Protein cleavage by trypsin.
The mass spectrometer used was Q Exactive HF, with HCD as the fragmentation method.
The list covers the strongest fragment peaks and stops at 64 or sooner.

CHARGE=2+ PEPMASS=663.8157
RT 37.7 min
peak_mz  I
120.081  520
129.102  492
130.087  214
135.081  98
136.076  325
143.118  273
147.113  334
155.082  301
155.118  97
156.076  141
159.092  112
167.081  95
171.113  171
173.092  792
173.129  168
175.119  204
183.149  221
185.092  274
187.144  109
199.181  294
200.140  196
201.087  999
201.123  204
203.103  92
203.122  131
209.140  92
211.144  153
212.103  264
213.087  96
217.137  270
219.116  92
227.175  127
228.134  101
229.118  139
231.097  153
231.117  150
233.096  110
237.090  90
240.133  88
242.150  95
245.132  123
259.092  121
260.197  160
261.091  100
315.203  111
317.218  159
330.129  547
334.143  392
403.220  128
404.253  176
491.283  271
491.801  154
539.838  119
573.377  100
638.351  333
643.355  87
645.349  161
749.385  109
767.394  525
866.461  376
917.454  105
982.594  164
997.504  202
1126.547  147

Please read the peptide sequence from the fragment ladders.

Since the precursor at m/z 663.8157 has charge 2+, its neutral mass is 1325.617 Da.

Here is the y series, read from the C-terminus and starting from water plus a proton (19.018):
y1 147.113: +128.095 = K
y2 260.197: +113.084 = L/I
y3 317.218: +57.021 = G
y4 404.253: +87.035 = S
y5 491.283: +87.030 = S
y6 638.351: +147.068 = F
y7 767.394: +129.043 = E
y8 866.461: +99.067 = V
y9 997.504: +131.043 = M
y10 1126.547: +129.043 = E
The whole peptide (MH+) lies 200.08 above the last y ion, matching possibly A + E, or C + P (order not shown)

b ions: N-terminus first, starting mass one proton (1.007):
b2 201.087: +200.080 = possibly A + E, or C + P (order not shown)
b3 330.129: +129.042 = E

That gives <gap 200.080>EMVEFSSGLK; these steps do not settle the rest. Mass does not tell L from I, so L stands for either.

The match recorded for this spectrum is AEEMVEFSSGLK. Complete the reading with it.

200.080 Da is AE, whose residues add up to 200.080.
Calculated mass 1325.617 Da; observed 1325.617 Da.

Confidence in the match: almost certain
Ion assignments: 201.087 is b2, 173.092 is a2, 330.129 is b3, 767.394 is y7, 120.081 is immonium F, 129.102 is y1-H2O, 866.461 is y8, 147.113 is y1, 638.351 is y6, 143.118 is GL-CO internal, 491.283 is y5, 130.087 is y1-NH3, 201.123 is VE-CO internal, 997.504 is y9, 404.253 is y4, 171.113 is GL internal, 260.197 is y2, 317.218 is y3, 231.097 is EE-CO internal, 231.117 is MV internal, 1126.547 is y10, 229.118 is VE internal, 203.122 is MV-CO internal, 259.092 is EE internal, 233.096 is EM-CO internal, 749.385 is y7-H2O, 261.091 is EM internal